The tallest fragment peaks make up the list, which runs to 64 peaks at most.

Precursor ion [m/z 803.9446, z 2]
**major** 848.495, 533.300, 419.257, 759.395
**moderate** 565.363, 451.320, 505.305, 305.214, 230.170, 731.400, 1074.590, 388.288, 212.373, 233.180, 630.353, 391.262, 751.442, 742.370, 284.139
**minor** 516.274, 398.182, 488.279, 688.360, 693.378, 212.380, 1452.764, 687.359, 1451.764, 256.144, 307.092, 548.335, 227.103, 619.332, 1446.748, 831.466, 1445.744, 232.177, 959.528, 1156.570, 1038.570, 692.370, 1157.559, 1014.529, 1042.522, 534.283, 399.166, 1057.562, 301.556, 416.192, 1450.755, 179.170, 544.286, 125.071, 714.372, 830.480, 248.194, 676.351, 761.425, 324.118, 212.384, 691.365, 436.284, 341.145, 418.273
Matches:
1. [+304.2071]-NNPEPWNK[+304.2071] (prob. 99%)
Modifications: a TMTpro tag on the N-terminus and a TMTpro tag on K8
Formula: C60[13C]14H113N15[15N]4O20
Matched intensity: 73%
Bond coverage: 7 of 7
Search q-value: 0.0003
Order not shown by the fragments: none
Marked peaks: 227.103: int(PE) | 256.144: int(PW-28) | 284.139: int(PW) | 305.214: cleaved tag | 341.145: int(NPE) | 391.262: a(1) | 398.182: int(PWN) | 419.257: b(1) | 451.320: y(1) | 505.305: a(2) | 516.274: b(2)-17 | 533.300: b(2) | 548.335: y(2)-17 | 565.363: y(2) | 630.353: b(3) | 731.400: a(4) | 742.370: b(4)-17 | 751.442: y(3) | 759.395: b(4) | 830.480: y(4)-18 | 831.466: y(4)-17 | 848.495: y(4) | 959.528: y(5)-18 | 1014.529: a(6) | 1042.522: b(6) | 1057.562: y(6)-17 | 1074.590: y(6) | 1156.570: b(7)

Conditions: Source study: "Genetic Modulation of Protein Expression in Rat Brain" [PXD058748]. The specimen is from Rattus norvegicus. Sample details: material: whole brain. The proteins had been digested by trypsin. Peptides were fragmented with HCD and the spectra were recorded on Orbitrap Fusion.